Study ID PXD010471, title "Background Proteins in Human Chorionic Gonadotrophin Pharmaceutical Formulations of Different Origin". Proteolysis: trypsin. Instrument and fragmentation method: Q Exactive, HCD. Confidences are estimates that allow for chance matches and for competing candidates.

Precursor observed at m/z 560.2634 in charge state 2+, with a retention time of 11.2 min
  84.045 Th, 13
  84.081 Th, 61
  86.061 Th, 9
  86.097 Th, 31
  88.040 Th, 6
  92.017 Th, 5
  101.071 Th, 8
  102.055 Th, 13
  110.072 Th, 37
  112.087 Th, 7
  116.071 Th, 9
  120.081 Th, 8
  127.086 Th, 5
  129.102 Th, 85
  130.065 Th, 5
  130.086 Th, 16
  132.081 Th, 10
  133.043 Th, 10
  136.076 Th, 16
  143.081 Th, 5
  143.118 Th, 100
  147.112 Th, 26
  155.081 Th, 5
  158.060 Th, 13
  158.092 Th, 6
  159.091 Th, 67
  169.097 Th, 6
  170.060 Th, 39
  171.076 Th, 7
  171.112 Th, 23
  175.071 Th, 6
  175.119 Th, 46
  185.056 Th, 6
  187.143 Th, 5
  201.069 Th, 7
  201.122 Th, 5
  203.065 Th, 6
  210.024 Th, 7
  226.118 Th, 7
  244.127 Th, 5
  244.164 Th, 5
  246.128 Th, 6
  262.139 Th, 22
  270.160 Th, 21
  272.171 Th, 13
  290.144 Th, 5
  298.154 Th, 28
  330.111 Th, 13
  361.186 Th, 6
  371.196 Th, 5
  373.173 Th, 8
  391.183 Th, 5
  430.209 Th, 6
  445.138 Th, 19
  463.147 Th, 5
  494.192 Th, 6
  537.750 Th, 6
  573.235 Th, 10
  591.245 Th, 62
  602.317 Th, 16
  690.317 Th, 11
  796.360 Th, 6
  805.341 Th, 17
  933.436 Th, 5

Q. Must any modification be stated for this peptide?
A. Negative.

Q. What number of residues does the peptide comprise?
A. Its length is 9 residues.

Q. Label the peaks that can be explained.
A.
- y1 +K, 147.112
- y2 +D, 262.139
- y3 +E, 391.183
- y4 +C, 494.192
- y5 +P, 591.245
- y6 +V, 690.317
- y7 +D, 805.341
- y8 +K, 933.436
- b3 +WKD, 430.209
- y1-H2O, 129.102
- y1-NH3, 130.086
- y2-H2O, 244.127
- y3-H2O, 373.173
- y5-H2O, 573.235
- b2-NH3, 298.154
- int PCE, 330.111
- int PCED, 445.138
- E-H2O immonium, 84.045
- K-NH3 immonium, 84.081
- D immonium, 88.040
- E immonium, 102.055
- W immonium, 159.091

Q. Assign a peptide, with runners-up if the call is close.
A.
1) WKDVPCEDK: 99%

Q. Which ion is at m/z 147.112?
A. The annotation at m/z 147.112 is y1, which stands for the last residue (K), charge 1+.

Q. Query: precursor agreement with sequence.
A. Calculated m/z: 560.2606; error: +5.0 ppm.

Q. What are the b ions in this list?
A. b3.